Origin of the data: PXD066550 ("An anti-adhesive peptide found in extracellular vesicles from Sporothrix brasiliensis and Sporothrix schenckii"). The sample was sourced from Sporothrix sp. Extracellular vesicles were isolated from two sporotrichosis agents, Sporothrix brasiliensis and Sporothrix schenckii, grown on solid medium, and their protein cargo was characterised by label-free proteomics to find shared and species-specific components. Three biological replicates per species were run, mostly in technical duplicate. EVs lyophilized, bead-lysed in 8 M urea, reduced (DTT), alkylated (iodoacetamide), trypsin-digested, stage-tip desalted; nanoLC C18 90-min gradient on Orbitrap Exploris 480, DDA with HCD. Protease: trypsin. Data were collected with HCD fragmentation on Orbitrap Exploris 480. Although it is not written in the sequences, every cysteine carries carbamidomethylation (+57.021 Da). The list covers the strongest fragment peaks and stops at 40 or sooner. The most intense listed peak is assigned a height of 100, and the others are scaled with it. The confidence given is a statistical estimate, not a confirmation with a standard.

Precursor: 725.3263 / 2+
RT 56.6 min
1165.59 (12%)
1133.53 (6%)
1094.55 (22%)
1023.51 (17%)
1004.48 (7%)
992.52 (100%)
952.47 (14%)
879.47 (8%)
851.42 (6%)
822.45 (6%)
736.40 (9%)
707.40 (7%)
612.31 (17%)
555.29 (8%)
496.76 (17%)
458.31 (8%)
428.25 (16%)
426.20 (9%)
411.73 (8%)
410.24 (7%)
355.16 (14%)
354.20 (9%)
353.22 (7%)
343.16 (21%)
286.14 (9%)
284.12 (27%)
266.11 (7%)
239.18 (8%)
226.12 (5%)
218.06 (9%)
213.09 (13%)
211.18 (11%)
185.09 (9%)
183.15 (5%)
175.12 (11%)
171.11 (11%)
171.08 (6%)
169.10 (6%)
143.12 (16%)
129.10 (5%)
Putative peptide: GCVESWQEGLER
Reliability: 90%
Modifications: only the fixed ones | Precursor error: +1.8 ppm | Cleavages seen: 4 of 11 | Neutral mass: 1448.638 Da | Stretches of unproven order: G1-C2, S5-E11
What each peak is: 175.12: y1 | 1004.48: y8 | 1133.53: y9 | 218.06: b2
Further peaks fit a co-eluting peptide: DPAAAATDYDIAVR (2+), giving 213.09: b2 | 284.12: b3 | 355.16: b4 | 426.20: b5 | 458.31: y4 | 736.40: y6 | 851.42: y7 | 952.47: y8 | 1023.51: y9 | 1094.55: y10 | 1165.59: y11